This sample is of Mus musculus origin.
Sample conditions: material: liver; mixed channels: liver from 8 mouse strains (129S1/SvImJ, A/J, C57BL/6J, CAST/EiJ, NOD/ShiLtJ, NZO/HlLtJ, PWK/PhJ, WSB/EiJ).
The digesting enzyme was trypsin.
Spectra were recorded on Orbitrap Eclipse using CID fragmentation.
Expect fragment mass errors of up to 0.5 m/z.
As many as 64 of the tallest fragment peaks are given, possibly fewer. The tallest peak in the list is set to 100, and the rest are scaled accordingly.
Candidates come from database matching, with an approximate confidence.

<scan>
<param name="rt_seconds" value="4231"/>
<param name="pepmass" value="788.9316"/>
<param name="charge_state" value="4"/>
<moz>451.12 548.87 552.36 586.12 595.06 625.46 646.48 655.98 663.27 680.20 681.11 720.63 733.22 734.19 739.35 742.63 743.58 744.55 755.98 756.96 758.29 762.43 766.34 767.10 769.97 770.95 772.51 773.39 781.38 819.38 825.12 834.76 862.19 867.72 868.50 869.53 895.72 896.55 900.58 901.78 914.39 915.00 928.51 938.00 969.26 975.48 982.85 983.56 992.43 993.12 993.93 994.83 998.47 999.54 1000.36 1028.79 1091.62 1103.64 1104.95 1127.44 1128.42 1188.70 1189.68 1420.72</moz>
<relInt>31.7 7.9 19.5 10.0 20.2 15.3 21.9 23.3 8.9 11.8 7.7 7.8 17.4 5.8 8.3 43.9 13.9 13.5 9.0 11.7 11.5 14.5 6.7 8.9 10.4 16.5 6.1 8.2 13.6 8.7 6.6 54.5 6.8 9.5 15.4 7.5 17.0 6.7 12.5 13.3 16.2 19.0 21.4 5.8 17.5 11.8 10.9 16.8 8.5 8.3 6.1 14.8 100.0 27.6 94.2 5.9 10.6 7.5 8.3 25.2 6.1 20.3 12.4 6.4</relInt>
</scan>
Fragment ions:
m/z 451.12: y1 or b2^2+
m/z 548.87: b4^2+
m/z 552.36: y2
m/z 595.06: y7^2+
m/z 663.27: y8^2+ or y3-NH3
m/z 720.63: b7^2+
m/z 742.63: b13^3+
m/z 769.97: b8^2+
m/z 781.38: y4
m/z 834.76: b9^2+
m/z 900.58: b2
m/z 901.78: b17^3+
m/z 915.00: b10^2+
m/z 928.51: y5
m/z 1091.62: y6
m/z 1127.44: y16^2+
m/z 1188.70: y7
m/z 1189.68: y7 isotope
Peptide: [TMTpro]-YK[TMTpro]PVTNQVEC[Carbamidomethyl]HPYFTQTK[TMTpro]
Certainty: confident
Also possible: none
Elemental formula: C125[13C]21H225N29[15N]6O39S | Precursor error: +0.8 ppm | Share of listed intensity explained: 34% | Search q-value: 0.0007 | Protein's organism: Mus musculus | Order taken from the database: Y1-K2, P3-V4, T5-Q7, T15-Q16